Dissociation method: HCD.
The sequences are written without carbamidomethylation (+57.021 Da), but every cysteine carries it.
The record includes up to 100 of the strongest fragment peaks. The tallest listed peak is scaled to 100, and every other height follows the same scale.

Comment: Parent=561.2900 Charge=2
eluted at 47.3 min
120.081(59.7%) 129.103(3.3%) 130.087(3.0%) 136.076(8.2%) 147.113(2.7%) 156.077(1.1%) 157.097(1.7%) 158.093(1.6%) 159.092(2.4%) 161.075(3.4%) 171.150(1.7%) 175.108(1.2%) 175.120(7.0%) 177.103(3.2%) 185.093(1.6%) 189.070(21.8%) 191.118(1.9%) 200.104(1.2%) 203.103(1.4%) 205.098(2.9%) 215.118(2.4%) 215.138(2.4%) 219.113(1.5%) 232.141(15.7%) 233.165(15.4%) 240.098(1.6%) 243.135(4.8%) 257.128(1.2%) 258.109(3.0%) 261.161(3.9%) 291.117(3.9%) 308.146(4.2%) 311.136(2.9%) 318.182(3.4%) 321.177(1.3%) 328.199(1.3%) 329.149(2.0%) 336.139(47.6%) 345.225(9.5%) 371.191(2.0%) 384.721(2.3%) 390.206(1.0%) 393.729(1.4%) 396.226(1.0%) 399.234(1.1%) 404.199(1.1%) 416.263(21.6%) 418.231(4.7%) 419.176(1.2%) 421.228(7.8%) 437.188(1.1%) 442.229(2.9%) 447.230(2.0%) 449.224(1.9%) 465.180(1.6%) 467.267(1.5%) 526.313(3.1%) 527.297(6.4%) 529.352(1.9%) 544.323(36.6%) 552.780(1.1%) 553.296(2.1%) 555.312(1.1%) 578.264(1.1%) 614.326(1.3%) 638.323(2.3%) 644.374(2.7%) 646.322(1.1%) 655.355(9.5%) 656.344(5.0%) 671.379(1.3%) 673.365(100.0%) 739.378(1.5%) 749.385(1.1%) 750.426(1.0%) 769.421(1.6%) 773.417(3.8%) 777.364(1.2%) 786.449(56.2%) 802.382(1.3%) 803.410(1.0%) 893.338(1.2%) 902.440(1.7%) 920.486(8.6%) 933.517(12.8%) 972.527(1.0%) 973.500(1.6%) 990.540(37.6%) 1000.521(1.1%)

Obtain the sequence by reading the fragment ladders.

The precursor's neutral mass is 1120.565 Da, given m/z 561.2900 and charge 2+.

y ladder from the C-terminus, baseline water + proton = 19.018:
y1 175.120: +156.102 = R
y2 232.141: +57.021 = G
y3 345.225: +113.084 = L/I
y4 416.263: +71.038 = A
y5 544.323: +128.060 = Q
y6 673.365: +129.042 = E
y7 786.449: +113.084 = L/I
y8 933.517: +147.068 = F
y9 990.540: +57.023 = G
From the last y ion up to MH+: 131.03 = M

The b ions, taken from the N-terminus, build up from a proton (1.007):
b2 189.070: +188.063 = perhaps G + M, or S + T (order unknown)
b3 336.139: +147.069 = F
b4 449.224: +113.085 = L/I
b5 578.264: +129.040 = E
b7 777.364: +199.100 = perhaps A + Q (order unknown)
Step from the last b ion to MH+ less water: 326.20 = a gap, not read here

Peptide: MGFIEQAIGR | calculated mass: 1120.570 Da. Telling L from I takes more than these masses.

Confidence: 90%
Assignments: 120.081 is imm. F, 158.093 is y1-NH3+, 161.075 is a2+, 175.120 is y1+, 177.103 is int(GF-CO), 189.070 is b2+, 200.104 is int(QA), 205.098 is int(GF), 215.118 is y2-NH3+, 215.138 is int(IE-CO), 232.141 is y2+, 233.165 is int(FI-CO), 240.098 is int(EQ-H2O), 243.135 is int(IE), 258.109 is int(EQ), 261.161 is int(FI), 308.146 is a3+, 311.136 is int(EQA-H2O), 318.182 is int(GFI), 328.199 is y3-NH3+, 329.149 is int(EQA), 336.139 is b3+, 345.225 is y3+, 371.191 is int(IEQ), 384.721 is y7-H2O++, 390.206 is int(FIE), 393.729 is y7++, 399.234 is y4-NH3+, 416.263 is y4+, 421.228 is a4+, 442.229 is int(IEQA), 449.224 is b4+, 467.267 is y8++, 527.297 is y5-NH3+, 544.323 is y5+, 552.780 is precursor-NH3++, 578.264 is b5+, 655.355 is y6-H2O+, 656.344 is y6-NH3+, 673.365 is y6+, 769.421 is y7-NH3+, 777.364 is b7+, 786.449 is y7+, 933.517 is y8+, 972.527 is y9-H2O+, 990.540 is y9+